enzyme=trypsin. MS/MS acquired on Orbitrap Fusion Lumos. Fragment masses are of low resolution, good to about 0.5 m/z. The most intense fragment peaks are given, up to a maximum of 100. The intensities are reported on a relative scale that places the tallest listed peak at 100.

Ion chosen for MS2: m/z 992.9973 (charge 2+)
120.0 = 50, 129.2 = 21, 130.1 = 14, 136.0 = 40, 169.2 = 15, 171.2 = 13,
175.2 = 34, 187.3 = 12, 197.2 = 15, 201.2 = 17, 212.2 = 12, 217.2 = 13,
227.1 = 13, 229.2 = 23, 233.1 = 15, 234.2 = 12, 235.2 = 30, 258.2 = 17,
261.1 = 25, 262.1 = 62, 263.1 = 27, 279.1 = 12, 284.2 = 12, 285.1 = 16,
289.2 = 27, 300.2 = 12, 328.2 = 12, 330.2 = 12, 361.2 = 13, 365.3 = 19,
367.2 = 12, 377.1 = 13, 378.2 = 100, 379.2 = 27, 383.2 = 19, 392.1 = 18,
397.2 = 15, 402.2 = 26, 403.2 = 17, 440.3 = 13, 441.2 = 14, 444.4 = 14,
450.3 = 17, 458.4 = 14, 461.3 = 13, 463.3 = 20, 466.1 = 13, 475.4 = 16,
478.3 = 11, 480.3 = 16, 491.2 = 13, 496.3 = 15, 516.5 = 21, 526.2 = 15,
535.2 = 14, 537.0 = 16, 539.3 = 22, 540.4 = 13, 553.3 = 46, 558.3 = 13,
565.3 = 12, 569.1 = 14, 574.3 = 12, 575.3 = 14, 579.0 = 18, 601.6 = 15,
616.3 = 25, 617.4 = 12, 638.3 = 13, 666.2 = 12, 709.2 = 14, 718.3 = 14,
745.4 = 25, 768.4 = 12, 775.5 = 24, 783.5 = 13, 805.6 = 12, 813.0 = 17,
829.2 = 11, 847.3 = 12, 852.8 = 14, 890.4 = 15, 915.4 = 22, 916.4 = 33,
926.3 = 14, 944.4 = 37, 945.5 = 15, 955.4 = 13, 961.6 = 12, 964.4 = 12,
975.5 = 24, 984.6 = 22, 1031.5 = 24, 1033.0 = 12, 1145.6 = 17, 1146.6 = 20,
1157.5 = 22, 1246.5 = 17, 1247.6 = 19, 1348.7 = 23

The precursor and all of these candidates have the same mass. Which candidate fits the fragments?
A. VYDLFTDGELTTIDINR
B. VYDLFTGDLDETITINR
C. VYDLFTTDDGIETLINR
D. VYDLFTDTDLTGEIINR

It's C: VYDLFTTDDGIETLINR. Count of matched b and y ions: 9 for A, 10 for B, 14 for C and 11 for D.

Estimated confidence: very strong
Assigned peaks: 378.2 is b3, 120.0 is imm. F, 136.0 is imm. Y, 175.2 is y1, 235.2 is a2, 379.2 is b3 isotope, 289.2 is y2, 263.1 is b2, 402.2 is y3, 616.3 is y5, 745.4 is y6, 915.4 is y8, 463.3 is a4, 1246.5 is y11, 1145.6 is y10, 458.4 is y8++, 638.3 is b5, 491.2 is b4, 955.4 is b8, 617.4 is y5 isotope